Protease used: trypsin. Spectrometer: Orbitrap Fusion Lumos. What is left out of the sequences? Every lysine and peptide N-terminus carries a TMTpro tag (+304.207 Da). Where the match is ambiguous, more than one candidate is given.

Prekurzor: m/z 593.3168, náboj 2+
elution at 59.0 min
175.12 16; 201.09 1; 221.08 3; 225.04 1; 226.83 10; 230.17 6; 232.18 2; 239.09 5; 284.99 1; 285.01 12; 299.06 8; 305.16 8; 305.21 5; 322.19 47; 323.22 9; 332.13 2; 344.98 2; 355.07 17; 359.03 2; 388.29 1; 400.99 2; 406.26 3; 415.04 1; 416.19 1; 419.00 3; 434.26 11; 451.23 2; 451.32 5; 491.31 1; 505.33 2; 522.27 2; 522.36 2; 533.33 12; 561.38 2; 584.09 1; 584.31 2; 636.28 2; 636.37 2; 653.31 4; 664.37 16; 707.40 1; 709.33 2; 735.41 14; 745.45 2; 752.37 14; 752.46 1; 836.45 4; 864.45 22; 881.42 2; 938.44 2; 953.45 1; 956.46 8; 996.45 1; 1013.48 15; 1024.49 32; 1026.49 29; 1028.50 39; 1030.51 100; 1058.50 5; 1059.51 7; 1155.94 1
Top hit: EVMAEFR
Confidence: high, 99%
Mods: only the fixed ones
Mass error: +0.5 ppm
Matched intensity: 35%
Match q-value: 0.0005
Peak assignments:
175.12: y1
322.19: y2
451.23: y3
522.27: y4
653.31: y5
752.37: y6
434.26: b1
533.33: b2
664.37: b3
735.41: b4
864.45: b5
305.16: y2-NH3
636.28: y5-NH3
406.26: a1
505.33: a2
636.37: a3
836.45: a5
584.31: precursor-H2O 2+
332.13: int. MAE
305.21: cleaved tag